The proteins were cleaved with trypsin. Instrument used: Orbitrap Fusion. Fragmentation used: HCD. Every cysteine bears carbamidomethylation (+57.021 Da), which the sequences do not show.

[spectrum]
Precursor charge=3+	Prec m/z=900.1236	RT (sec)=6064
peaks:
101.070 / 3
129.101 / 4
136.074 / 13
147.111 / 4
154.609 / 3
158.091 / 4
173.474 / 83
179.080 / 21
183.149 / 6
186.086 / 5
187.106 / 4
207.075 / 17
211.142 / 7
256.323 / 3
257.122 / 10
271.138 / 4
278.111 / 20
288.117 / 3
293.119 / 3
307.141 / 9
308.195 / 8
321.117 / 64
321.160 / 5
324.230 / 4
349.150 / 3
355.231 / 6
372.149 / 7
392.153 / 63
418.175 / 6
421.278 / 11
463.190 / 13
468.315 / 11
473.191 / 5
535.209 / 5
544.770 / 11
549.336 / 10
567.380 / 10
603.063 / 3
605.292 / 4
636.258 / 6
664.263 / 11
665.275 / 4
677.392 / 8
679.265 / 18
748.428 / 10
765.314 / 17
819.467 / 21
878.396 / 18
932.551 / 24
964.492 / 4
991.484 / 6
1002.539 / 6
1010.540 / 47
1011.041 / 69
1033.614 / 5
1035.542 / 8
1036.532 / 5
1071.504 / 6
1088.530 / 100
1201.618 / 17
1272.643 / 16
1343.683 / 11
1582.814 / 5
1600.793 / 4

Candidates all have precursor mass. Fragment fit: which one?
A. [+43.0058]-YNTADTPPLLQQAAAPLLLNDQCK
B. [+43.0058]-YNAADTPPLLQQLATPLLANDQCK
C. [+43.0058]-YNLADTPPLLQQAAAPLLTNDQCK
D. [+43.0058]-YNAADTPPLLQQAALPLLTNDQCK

It is D, [+43.0058]-YNAADTPPLLQQAALPLLTNDQCK.

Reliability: 90%
Fragment annotation: 101.070 imm(Q), 129.101 y1-H2O+, 136.074 imm(Y), 147.111 y1+, 158.091 int(NA-CO), 179.080 a1+, 183.149 int(PL-CO), 186.086 int(NA), 207.075 b1+, 211.142 int(PL), 257.122 int(QQ), 271.138 int(QAA), 288.117 int(ADT), 293.119 a2+, 307.141 y2+, 308.195 int(PPL), 321.117 b2+, 355.231 int(LLQ), 372.149 int(NAAD), 392.153 b3+, 418.175 y3-NH3+, 421.278 int(PPLL), 463.190 b4+, 544.770 y9++, 549.336 int(PPLLQ), 664.263 y5+, 677.392 int(PPLLQQ), 679.265 b6+, 765.314 y6+, 878.396 y7+, 991.484 y8+, 1010.540 y18++, 1011.041 y18++ M+1, 1071.504 y9-NH3+, 1088.530 y9+, 1201.618 y10+, 1272.643 y11+, 1343.683 y12+